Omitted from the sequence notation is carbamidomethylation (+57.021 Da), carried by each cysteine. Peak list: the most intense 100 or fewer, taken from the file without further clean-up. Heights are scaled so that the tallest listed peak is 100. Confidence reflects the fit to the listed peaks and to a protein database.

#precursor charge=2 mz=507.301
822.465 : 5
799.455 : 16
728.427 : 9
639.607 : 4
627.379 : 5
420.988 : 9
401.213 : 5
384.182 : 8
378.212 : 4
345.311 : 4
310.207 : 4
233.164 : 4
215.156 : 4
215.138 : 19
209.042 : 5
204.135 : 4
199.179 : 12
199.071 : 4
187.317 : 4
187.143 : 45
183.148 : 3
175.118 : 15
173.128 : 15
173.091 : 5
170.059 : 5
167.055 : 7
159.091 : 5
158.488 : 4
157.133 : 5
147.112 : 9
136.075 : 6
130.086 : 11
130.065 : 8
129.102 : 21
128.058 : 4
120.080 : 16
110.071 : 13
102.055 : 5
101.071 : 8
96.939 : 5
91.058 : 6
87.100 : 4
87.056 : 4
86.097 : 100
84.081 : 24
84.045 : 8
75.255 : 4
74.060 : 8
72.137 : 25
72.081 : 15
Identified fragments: [(74.06, "a1"), (84.05, "imm(E-H2O)"), (86.10, "imm(L/I)"), (87.10, "imm(L/I) M+1"), (102.06, "imm(E)"), (173.09, "internal AT"), (175.12, "y1"), (187.14, "a2"), (215.14, "b2"), (384.18, "y3-NH3"), (401.21, "y3"), (627.38, "y5"), (728.43, "y6")]
Best match: TLATLLPER
Probability correct: 99%
Mods: none; Intensity explained: 43%; Backbone bonds with an ion: 5 of 8; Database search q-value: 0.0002; Source protein: Putative Oxidoreductase with FAD/NAD(P)-binding domain (NITMOv2_4645, A0A0K2GJ98); Taxon: Nitrospira moscoviensis

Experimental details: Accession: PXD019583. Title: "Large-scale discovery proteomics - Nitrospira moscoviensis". The sample was prepared from Nitrospira moscoviensis. Experimental condition: run type: fraction series; strain: M-1; genome: NZ_CP011801.1; material: cells; medium: NOB mineral salts medium with nitrite; setting: membrane bioreactor, steady state; extract: soluble protein fraction, high pH reversed-phase fractionated; fraction: high pH fraction 5. The sample was digested using trypsin. The instrument was Q Exactive.